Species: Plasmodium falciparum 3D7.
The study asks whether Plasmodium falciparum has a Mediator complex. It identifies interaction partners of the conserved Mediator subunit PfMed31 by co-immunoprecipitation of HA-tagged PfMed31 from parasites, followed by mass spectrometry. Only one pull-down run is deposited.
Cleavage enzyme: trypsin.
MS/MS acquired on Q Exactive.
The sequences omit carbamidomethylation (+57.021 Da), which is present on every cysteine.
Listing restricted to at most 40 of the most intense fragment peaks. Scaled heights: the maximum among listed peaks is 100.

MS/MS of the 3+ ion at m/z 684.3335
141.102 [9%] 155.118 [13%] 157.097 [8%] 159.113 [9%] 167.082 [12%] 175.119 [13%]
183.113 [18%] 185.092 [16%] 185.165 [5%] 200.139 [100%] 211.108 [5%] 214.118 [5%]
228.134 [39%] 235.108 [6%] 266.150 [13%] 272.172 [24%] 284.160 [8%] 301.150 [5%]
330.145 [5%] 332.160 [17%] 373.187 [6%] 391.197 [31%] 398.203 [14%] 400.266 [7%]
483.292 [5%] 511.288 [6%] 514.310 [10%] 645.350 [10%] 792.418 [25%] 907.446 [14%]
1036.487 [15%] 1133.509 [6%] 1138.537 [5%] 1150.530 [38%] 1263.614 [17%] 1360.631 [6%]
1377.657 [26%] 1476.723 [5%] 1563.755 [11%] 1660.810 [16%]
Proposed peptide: NLYPSVNLNEDFMNKPR [90%]
Chemical formula: C90H139N25O28S
Monoisotopic mass: 2049.9942 Da
Error: -7.6 ppm
Explained intensity: 85%
Bond coverage: 15 of 16
Protein match: BRIX domain, putative (PF3D7_0819100, Q8IB26)
Residues: 184-200
Taxon: Plasmodium falciparum
Observed mass: 2049.979 Da
What each peak is:
141.102 [9%] [n/a] 155.118 [13%] [n/a] 157.097 [8%] [internal PS-CO] 159.113 [9%] [n/a] 167.082 [12%] [internal PS-H2O] 175.119 [13%] [y1]
183.113 [18%] [n/a] 185.092 [16%] [internal PS] 185.165 [5%] [n/a] 200.139 [100%] [a2] 211.108 [5%] [b2-NH3] 214.118 [5%] [internal VN]
228.134 [39%] [b2] 235.108 [6%] [n/a] 266.150 [13%] [internal PSV-H2O] 272.172 [24%] [y2] 284.160 [8%] [internal PSV] 301.150 [5%] [internal SVN]
330.145 [5%] [n/a] 332.160 [17%] [n/a] 373.187 [6%] [b3-H2O] 391.197 [31%] [b3] 398.203 [14%] [internal PSVN] 400.266 [7%] [y3]
483.292 [5%] [n/a] 511.288 [6%] [internal PSVNL] 514.310 [10%] [y4] 645.350 [10%] [y5] 792.418 [25%] [y6] 907.446 [14%] [y7]
1036.487 [15%] [y8] 1133.509 [6%] [y9-NH3] 1138.537 [5%] [n/a] 1150.530 [38%] [y9] 1263.614 [17%] [y10] 1360.631 [6%] [y11-NH3]
1377.657 [26%] [y11] 1476.723 [5%] [y12] 1563.755 [11%] [y13] 1660.810 [16%] [y14]